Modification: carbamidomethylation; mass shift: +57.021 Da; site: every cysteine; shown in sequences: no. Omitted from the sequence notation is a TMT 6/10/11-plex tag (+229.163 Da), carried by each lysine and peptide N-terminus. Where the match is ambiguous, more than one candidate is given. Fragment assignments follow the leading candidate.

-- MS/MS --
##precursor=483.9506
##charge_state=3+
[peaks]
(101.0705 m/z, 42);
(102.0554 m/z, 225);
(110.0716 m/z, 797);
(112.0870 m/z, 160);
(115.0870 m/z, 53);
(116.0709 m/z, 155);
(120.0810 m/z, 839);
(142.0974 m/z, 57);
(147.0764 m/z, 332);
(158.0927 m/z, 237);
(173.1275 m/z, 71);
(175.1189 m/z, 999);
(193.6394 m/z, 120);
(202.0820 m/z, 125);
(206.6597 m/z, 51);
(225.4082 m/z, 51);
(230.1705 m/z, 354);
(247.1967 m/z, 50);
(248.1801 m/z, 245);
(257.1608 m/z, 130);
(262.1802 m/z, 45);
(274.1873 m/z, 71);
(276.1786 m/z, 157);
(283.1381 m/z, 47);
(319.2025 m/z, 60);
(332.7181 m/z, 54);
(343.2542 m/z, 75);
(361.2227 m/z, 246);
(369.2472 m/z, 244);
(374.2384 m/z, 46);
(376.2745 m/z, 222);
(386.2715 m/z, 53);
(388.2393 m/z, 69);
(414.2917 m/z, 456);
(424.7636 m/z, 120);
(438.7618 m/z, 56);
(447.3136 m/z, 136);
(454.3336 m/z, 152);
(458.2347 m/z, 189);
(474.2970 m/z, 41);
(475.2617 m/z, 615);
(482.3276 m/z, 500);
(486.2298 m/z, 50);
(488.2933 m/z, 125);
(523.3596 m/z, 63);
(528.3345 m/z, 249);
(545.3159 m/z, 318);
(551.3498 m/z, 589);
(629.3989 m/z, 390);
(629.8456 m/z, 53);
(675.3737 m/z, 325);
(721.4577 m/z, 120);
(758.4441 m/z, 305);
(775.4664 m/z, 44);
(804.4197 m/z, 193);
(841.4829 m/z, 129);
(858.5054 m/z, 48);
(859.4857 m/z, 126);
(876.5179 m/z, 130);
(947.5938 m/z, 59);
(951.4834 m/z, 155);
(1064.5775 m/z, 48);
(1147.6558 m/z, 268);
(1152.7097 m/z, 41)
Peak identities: 102.06 is imm(E); 112.09 is imm(R-NH3); 120.08 is imm(F); 158.09 is y(1)-NH3; 175.12 is y(1); 193.64 is b(1)(2+); 202.08 is int. NS; 230.17 is whole tag; 257.16 is y(2)-NH3; 274.19 is y(2); 361.22 is y(3); 386.27 is b(1); 388.24 is b(4)(2+); 438.76 is b(5)(2+); 458.23 is y(4)-NH3; 475.26 is y(4); 482.33 is b(2)-NH3; 488.29 is b(6)(2+); 545.32 is b(7)(2+); 629.40 is b(3)-NH3; 629.85 is b(9)-NH3(2+); 675.37 is y(6); 758.44 is b(4)-NH3; 775.47 is b(4); 804.42 is y(7); 858.51 is b(5)-H2O; 859.49 is b(5)-NH3; 876.52 is b(5); 951.48 is y(8); 1064.58 is y(9)
Peptide call: RIFETVNSVR (0.99)
Calculated mass: 1448.8303 Da
Error: -0.2 ppm
Share of listed intensity explained: 58%
Cleavages seen: 9 of 9
Taxon: Homo sapiens
Observed mass: 1448.830 Da

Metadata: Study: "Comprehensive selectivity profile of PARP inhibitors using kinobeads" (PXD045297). The sample material stems from Homo sapiens. Lysate mix (HEK293, K-562, placenta, HepG2) incubated with kinobeads and inhibitor dose series (30 uM start, 5-fold dilution); TMT labelled, no offline fractionation, Orbitrap LC-MS/MS. Experimental condition: material: lysate mix of HEK293, K-562, HepG2 cells and placenta; method: kinobeads pull-down, TMT labelled. Digest: trypsin.